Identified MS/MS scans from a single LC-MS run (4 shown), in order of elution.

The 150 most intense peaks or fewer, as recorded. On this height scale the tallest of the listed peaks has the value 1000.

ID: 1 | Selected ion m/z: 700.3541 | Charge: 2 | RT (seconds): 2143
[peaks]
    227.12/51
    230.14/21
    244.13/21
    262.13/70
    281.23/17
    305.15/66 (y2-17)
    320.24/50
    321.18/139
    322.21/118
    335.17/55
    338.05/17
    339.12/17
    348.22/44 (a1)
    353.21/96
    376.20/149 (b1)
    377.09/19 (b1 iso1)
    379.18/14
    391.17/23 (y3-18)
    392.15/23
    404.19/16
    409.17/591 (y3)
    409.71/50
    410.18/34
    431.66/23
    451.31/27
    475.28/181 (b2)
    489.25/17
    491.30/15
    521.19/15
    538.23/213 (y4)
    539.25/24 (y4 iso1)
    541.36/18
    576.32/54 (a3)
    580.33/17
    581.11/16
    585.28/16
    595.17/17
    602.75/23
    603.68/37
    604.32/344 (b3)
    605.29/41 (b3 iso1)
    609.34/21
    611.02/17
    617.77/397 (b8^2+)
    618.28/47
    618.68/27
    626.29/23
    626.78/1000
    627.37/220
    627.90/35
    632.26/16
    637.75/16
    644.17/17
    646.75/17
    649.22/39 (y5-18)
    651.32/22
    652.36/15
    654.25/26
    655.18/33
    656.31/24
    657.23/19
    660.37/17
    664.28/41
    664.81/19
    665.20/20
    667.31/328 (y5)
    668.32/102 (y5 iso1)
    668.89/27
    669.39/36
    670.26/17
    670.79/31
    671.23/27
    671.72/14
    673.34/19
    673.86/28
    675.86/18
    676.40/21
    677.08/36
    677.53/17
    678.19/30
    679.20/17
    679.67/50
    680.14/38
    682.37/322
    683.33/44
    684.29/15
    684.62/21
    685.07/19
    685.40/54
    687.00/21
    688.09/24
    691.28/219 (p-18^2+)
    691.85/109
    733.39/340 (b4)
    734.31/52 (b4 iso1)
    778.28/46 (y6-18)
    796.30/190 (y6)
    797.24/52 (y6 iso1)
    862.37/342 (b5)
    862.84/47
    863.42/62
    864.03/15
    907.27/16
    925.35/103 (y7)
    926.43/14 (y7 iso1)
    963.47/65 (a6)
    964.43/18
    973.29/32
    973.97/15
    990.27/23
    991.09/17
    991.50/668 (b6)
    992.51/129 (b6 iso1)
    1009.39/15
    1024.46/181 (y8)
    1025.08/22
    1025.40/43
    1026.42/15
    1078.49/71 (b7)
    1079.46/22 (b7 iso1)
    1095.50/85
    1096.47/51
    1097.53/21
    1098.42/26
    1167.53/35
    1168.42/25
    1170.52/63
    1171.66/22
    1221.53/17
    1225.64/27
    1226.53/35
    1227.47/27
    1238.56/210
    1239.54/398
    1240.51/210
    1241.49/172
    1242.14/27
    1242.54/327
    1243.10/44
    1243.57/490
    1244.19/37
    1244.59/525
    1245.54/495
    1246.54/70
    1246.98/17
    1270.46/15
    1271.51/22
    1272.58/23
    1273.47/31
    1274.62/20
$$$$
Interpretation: (tmtpro)-AVEEEESRF
Confidence: high, 99%

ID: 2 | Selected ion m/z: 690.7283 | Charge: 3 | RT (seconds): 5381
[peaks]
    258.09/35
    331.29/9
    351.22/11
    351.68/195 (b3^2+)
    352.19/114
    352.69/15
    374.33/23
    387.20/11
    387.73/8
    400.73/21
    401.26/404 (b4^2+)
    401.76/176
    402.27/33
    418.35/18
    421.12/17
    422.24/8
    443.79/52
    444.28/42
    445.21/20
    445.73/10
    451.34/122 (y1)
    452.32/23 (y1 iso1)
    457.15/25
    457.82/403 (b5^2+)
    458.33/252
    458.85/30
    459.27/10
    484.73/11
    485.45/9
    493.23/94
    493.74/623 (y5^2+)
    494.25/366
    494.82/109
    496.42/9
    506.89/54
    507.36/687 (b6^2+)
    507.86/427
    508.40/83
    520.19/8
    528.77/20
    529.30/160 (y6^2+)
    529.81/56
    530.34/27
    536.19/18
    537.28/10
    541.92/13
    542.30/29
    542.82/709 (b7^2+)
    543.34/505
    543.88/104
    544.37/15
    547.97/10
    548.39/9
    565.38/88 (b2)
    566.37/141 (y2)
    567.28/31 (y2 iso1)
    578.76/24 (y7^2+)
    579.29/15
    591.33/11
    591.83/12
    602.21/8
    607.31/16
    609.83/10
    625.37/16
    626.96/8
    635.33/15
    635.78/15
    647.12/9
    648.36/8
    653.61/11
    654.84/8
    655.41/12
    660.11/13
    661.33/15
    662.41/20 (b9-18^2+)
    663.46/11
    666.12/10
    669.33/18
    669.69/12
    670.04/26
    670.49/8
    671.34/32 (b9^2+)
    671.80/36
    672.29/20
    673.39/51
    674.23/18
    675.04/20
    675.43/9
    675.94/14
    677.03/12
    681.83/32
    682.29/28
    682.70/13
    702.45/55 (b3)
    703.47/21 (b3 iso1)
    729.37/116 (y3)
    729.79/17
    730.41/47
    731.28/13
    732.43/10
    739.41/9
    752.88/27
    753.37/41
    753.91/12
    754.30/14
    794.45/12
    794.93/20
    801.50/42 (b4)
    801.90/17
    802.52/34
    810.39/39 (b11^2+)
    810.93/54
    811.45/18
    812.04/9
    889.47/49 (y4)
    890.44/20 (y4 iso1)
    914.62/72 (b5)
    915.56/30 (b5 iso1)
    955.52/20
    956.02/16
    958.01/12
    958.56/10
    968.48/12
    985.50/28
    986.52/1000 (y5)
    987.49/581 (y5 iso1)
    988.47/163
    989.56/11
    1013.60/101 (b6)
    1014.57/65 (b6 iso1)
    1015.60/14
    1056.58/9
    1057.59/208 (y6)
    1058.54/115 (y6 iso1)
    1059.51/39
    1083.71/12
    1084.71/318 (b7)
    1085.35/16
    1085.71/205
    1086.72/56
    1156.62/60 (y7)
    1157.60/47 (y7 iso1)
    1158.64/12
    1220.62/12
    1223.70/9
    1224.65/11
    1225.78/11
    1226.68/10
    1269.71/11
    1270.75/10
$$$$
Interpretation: (tmtpro)-IFHVIVAPC(cam)YDK(tmtpro)
Confidence: high, 99%

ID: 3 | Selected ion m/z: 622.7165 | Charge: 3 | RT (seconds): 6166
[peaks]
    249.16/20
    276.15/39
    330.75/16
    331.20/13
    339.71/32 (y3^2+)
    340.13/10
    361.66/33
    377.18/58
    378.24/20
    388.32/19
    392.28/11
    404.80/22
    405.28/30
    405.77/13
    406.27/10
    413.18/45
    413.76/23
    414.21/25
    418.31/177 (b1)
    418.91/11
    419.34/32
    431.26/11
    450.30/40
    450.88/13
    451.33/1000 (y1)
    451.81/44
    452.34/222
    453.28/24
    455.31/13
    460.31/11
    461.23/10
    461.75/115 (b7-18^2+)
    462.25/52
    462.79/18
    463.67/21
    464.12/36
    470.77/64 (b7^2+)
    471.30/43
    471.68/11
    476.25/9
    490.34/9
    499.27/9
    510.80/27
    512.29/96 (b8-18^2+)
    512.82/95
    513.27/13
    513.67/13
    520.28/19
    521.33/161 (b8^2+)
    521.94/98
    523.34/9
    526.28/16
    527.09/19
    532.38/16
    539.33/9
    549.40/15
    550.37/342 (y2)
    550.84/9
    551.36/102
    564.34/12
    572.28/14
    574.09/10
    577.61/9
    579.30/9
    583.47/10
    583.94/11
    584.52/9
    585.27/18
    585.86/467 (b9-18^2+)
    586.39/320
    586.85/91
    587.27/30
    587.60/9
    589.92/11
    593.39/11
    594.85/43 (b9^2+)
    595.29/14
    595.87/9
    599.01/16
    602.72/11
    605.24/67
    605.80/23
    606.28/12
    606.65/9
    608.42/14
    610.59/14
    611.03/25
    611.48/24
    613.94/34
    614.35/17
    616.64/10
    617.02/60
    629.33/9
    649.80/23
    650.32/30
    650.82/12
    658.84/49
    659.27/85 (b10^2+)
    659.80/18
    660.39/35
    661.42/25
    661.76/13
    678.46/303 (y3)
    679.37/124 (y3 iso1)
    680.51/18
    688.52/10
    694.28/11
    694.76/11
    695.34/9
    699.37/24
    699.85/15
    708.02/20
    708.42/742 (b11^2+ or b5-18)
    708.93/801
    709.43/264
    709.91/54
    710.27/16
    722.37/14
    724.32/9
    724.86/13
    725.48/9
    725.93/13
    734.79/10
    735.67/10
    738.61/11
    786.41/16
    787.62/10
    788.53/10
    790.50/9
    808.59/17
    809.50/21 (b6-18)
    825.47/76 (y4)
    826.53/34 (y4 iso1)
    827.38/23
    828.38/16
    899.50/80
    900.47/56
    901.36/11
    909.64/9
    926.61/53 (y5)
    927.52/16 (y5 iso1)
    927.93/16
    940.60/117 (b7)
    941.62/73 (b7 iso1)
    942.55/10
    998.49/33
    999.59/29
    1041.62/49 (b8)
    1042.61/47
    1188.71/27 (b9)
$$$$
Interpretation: (tmtpro)-LPGGPTLTFQVK(tmtpro)
Confidence: high, 99%

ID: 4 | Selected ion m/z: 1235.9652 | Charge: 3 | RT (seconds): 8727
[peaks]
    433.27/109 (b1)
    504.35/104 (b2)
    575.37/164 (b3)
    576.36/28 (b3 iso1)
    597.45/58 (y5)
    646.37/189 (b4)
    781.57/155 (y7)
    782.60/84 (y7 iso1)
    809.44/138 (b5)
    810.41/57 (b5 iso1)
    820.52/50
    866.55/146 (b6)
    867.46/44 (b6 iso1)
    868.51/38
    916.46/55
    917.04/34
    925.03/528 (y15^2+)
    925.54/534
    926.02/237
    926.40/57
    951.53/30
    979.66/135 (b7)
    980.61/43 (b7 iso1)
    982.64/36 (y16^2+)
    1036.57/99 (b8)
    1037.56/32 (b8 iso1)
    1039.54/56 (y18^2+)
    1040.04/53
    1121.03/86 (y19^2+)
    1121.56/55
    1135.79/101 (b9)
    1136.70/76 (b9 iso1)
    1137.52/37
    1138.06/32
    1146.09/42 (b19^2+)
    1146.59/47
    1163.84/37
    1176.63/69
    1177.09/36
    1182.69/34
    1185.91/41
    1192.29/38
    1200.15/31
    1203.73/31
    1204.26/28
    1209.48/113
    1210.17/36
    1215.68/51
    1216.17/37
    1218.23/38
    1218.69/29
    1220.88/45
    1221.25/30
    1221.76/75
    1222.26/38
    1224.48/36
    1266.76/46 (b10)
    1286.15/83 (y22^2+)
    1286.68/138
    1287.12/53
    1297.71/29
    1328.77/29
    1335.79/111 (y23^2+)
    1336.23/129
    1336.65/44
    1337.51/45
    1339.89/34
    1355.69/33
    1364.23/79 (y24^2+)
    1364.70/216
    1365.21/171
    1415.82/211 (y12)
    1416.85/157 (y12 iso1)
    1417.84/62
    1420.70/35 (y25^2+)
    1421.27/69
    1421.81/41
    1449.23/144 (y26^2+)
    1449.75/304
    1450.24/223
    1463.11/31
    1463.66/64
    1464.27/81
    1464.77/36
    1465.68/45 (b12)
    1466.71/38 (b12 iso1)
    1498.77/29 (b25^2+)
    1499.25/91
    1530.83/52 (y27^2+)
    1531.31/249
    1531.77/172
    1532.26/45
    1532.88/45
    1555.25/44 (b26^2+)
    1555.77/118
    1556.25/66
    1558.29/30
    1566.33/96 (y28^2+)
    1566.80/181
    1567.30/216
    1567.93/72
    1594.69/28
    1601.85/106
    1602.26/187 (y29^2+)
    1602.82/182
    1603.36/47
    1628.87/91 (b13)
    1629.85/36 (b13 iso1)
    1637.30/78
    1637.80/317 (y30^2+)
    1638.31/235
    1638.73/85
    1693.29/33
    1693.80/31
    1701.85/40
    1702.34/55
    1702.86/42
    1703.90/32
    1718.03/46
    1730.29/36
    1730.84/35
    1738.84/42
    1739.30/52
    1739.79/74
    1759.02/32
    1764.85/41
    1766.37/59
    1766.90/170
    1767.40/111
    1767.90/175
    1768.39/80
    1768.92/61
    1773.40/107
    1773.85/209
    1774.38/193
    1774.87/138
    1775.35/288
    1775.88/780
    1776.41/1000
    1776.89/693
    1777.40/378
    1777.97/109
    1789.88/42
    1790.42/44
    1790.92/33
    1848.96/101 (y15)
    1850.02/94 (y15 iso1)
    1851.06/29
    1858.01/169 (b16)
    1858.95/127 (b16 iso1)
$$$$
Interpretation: (tmtpro)-QAAAYGLGVMAQYGGDNYRPFC(cam)TEALPLLVR
Confidence: high, 99%

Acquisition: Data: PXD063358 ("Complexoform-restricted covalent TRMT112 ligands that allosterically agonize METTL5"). This sample is of Homo sapiens origin. Recorded for this sample: strain: Ramos; material: cells; extract: streptavidin enrichment of probe-labelled proteins (protein-directed ABPP); method: TMT multiplex, MS3, Orbitrap; multiplexed conditions: DMSO or competitors FWG-1A, FWG-1B, FWG-2A, FWG-2B (50 µM, 3 h) followed by alkyne probes FWG-3A, FWG-3B, FWG-4A, FWG-4B (10 µM, 1 h); fraction: 01. The digesting enzyme was trypsin. Peptides were fragmented with CID. Fragment m/z values are accurate only to about 0.5.